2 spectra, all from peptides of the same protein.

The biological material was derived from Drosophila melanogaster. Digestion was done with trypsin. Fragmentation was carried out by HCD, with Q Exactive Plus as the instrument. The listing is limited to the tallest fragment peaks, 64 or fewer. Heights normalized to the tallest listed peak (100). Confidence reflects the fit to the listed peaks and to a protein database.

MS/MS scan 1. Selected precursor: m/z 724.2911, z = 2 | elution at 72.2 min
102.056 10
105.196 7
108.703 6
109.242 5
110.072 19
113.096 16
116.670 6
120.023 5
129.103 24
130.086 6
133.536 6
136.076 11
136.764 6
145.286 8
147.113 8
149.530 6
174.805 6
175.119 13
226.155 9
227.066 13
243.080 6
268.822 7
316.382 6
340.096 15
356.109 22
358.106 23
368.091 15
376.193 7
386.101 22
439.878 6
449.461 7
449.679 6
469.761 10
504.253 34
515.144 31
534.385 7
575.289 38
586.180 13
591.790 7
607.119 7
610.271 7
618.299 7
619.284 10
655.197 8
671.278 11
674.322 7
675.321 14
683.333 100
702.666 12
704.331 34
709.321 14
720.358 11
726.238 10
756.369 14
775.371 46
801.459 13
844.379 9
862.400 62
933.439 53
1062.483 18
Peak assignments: 175.119: y1 +R; 376.193: y3 +NS; 504.253: y5 +GA; 575.289: y6 +A; 704.331: y7 +E; 775.371: y8 +A; 862.400: y9 +S; 933.439: y10 +A; 1062.483: y11 +E; 386.101: b2 +[Acetyl]-DC[Nethylmaleimide]; 515.144: b3 +E; 586.180: b4 +A; 368.091: b2-H2O; 655.197: b5-H2O; 726.238: b6-H2O; 358.106: a2; 102.056: immonium E
Peptide call: [Acetyl]-DC[Nethylmaleimide]EASAEAGANSR (confidence 0.90)

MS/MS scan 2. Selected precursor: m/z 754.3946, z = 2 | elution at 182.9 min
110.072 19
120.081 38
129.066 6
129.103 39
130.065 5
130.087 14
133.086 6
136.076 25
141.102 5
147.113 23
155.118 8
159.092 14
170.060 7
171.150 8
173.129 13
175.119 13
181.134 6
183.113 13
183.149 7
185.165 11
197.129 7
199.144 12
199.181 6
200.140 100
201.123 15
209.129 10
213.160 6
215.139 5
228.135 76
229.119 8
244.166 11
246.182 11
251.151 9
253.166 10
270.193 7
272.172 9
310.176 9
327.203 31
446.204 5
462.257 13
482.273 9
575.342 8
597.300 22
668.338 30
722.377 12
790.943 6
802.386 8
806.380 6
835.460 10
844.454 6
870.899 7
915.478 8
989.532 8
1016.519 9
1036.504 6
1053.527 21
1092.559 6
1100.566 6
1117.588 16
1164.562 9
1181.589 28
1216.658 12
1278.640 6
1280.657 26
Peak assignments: 147.113: y1 +K; 246.182: y2 +V; 462.257: y4 +SE; 575.342: y5 +I; 722.377: y6 +M[Oxidation]; 835.460: y7 +I; 1053.527: y8 +W[Dioxidation]; 1181.589: y9 +Q; 1280.657: y10 +V; 228.135: b2 +NL; 327.203: b3 +V; 129.103: y1-H2O; 130.087: y1-NH3; 989.532: y8-CH4SO; 1036.504: y8-NH3; 1117.588: y9-CH4SO; 1164.562: y9-NH3; 1216.658: y10-CH4SO; 310.176: b3-NH3; 200.140: a2; 173.129: internal IS-CO; 183.113: internal IS-H2O; 185.165: internal LV-CO; 201.123: internal IS; 213.160: internal LV; 229.119: internal EV; 446.204: internal VQW[Dioxidation]; 159.092: immonium W
Peptide call: NLVQW[Dioxidation]IM[Oxidation]ISEVK (confidence 0.90)

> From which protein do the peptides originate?
Nuclear pore complex protein Nup205 (Nup205, Q8IQV9).